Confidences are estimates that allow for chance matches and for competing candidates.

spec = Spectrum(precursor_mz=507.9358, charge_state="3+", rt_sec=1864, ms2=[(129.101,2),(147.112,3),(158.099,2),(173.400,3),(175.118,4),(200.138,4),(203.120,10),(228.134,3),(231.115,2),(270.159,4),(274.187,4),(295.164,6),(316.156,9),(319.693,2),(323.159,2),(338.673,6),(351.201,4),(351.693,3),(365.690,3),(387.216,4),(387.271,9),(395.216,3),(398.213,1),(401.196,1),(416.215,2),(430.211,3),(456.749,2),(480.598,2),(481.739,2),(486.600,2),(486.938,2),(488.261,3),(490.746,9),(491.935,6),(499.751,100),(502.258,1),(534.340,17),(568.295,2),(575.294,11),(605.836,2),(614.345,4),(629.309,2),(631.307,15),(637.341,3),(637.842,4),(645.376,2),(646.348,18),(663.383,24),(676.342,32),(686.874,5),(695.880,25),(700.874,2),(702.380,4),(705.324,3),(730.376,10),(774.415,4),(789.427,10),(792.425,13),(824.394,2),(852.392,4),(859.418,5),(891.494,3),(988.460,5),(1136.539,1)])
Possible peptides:
1. MVRPM(ox)VEEFLVR (prob. 0.99)
Modifications: oxidation on M5
Chemical formula: C67H112N18O18S2
Monoisotopic mass: 1520.7843 Da
Intensity explained: 47%
Bond coverage: 10 of 11
Source protein: Adenosylhomocysteinase (ahcY, A0A0D8FXT6)
Protein positions: 316-327
Precursor neutral mass: 1520.786 Da
Peak identities:
mz,ion
175.118,y1
203.120,a2
231.115,b2
274.187,y2
316.156,b5²⁺
365.690,b6²⁺
387.216,b3
387.271,y3
401.196,internal RPM(ox)
430.211,b7²⁺
486.600,p-CH4SO³⁺
486.938,p-CH4SO³⁺ M+1
502.258,p-NH3³⁺
534.340,y4
568.295,y9²⁺
614.345,y10-CH4SO²⁺
631.307,b5
637.341,y10-H2O²⁺
637.842,y10-H2O²⁺ M+1
645.376,y5-H2O
646.348,y10²⁺
663.383,y5
686.874,y11-H2O²⁺
695.880,y11²⁺
702.380,a6
730.376,b6
774.415,y6-H2O
792.425,y6
859.418,b7
891.494,y7
988.460,b8
Likely co-fragmented peptide: NLLTSHGFK/2 at m/z 508.78, with y1 147.112, b2 228.134, y3 351.201, y4 488.261, y5 575.294, y6 676.342, y7 789.427

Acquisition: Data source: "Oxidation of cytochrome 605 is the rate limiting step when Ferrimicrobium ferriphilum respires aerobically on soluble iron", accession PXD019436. Sample from Ferrimicrobium acidiphilum DSM 19497. Sample details: run type: fraction series; strain: DSM 19497; material: cells; fraction: basic reverse phase fraction 11. The digest was prepared with trypsin. Acquisition details: instrument Orbitrap Fusion, fragmentation HCD.